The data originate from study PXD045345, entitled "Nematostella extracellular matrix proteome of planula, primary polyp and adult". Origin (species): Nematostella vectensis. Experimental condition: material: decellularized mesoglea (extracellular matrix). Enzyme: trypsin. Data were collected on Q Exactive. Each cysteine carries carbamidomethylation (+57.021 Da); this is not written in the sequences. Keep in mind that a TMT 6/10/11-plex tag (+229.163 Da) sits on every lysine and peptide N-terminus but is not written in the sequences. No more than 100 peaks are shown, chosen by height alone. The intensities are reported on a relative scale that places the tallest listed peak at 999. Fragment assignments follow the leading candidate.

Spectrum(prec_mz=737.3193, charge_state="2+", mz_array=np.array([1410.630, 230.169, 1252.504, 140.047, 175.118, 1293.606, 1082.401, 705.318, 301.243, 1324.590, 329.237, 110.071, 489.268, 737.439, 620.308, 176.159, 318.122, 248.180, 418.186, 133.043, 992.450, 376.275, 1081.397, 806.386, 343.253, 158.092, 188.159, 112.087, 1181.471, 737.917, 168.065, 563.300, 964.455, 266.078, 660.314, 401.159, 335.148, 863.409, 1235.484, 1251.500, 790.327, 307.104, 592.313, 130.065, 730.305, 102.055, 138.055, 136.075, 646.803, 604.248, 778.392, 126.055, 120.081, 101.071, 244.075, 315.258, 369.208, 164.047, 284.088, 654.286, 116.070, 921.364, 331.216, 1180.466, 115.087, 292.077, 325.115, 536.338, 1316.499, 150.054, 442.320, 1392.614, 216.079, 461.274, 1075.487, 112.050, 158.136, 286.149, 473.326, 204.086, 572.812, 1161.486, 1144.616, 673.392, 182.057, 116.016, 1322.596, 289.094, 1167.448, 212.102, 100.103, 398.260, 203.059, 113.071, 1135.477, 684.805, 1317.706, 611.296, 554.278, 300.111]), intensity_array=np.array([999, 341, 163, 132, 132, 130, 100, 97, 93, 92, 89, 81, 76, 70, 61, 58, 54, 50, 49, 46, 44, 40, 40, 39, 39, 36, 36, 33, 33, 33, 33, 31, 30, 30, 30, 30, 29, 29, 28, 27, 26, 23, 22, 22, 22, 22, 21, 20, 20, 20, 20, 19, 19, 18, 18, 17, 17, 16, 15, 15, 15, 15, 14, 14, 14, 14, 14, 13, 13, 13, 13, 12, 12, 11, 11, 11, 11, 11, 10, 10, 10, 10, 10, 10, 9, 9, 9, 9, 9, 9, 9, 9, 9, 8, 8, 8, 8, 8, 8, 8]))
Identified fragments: 175.118 = y1 +R; 335.148 = y2 +C; 329.237 = b1 +V; 489.268 = b2 +C; 620.308 = b3 +M; 806.386 = b4 +W; 863.409 = b5 +G; 992.450 = b6 +E; 158.092 = y1-NH3; 318.122 = y2-NH3; 418.186 = y3-CH4SO; 604.248 = y5-CH4SO; 790.327 = y6-CH4SO; 921.364 = y7-CH4SO; 1081.397 = y8-CH4SO; 1075.487 = b7-CH4SO; 301.243 = a1; 461.274 = a2; 592.313 = a3; 778.392 = a4; 964.455 = a6; 705.318 = p-CH4SO²⁺; 102.055 = Imm-E; 112.087 = Imm-R-NH3; 133.043 = Imm-C(cam); 230.169 = cleaved tag
Candidate sequences:
1) VCMWGEM(ox)CR	99%
Mods: oxidation on M7
Elemental formula: C57[13C]4H97N16[15N]O17S4
Bond coverage: 8 of 8
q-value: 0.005
Protein: Kazal-like domain-containing protein (NEMVEDRAFT_v1g196727, A7RG72)
Observed mass: 1472.624 Da
Residues whose order the peaks leave open: none